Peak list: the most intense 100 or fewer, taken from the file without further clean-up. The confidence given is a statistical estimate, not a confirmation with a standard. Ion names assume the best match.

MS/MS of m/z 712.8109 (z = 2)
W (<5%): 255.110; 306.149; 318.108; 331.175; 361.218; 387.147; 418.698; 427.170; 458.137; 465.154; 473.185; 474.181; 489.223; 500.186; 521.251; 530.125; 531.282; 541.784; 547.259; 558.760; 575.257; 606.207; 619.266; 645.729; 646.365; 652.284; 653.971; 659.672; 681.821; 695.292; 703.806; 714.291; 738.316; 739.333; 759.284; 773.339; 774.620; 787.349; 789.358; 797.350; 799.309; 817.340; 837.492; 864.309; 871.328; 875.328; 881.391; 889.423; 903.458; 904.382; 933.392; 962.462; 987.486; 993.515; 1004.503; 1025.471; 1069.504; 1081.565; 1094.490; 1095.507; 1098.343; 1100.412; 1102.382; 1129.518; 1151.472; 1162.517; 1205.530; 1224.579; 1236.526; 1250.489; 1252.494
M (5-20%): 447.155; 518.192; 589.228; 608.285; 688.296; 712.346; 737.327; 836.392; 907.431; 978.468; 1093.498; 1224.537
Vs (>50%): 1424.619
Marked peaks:
mz,ion
361.218,y2 +K[Carboxymethyl]R
521.251,y3 +C[Carbamidomethyl]
608.285,y4 +S
737.327,y5 +E
836.392,y6 +V
418.698,y6^2
907.431,y7 +A
978.468,y8 +A
1093.498,y9 +D
1224.537,y10 +M
447.155,b4
518.192,b5 +A
589.228,b6 +A
688.296,b7 +V
817.340,b8 +E
904.382,b9 +S
1250.489,b11 +C[Carbamidomethyl]K[Carboxymethyl]
889.423,y7-H2O
500.186,b5-H2O
703.806,p-H2O^2
1424.619,p
Match: AEMDAAVESC[Carbamidomethyl]K[Carboxymethyl]R (prob. 75%)
Observed mass: 1423.607 Da

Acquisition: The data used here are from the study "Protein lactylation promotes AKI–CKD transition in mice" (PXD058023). This one is from Mus musculus. The peptides result from digestion with trypsin. Mass spectrometer: timsTOF Pro. Processing: isotope clusters collapsed and converted to charge 1; other peaks left as measured.